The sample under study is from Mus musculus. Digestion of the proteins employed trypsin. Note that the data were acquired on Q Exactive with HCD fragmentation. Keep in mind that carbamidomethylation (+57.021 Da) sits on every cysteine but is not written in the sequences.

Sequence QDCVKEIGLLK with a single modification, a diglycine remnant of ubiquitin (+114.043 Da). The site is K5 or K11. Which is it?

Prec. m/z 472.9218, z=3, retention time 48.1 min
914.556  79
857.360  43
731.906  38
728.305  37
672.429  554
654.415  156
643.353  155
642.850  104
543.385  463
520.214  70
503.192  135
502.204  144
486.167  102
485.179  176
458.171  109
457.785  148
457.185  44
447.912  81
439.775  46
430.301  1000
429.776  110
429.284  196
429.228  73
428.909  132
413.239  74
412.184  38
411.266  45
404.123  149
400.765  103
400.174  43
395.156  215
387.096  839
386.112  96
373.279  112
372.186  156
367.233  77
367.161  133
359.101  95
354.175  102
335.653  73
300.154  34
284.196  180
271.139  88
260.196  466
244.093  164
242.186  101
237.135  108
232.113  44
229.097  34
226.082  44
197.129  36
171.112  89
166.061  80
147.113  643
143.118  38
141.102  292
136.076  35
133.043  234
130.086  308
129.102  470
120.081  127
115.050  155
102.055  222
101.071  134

Site = K5; peptide = QDCVK(+114.04)EIGLLK. The ion evidence from y1 at 147.113, y4 at 430.301 and y6 at 672.429 matches a modified K5 and not a modification on K11.

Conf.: 0.99
Peak annotations: 147.113 y1, 260.196 y2, 373.279 y3, 430.301 y4, 543.385 y5, 672.429 y6, 914.556 y7, 457.785 y7++, 244.093 b2, 404.123 b3, 503.192 b4, 129.102 y1-H2O, 130.086 y1-NH3, 242.186 y2-H2O, 654.415 y6-H2O, 226.082 b2-H2O, 386.112 b3-H2O, 387.096 b3-NH3, 485.179 b4-H2O, 486.167 b4-NH3, 728.305 b5-NH3, 101.071 a1, 143.118 int. IG-CO, 171.112 int. IG, 284.196 int. IGL, 300.154 int. EIG, 354.175 int. K(+114.04)E-H2O, 372.186 int. K(+114.04)E, 413.239 int. EIGL, 102.055 imm E, 133.043 imm C(cam)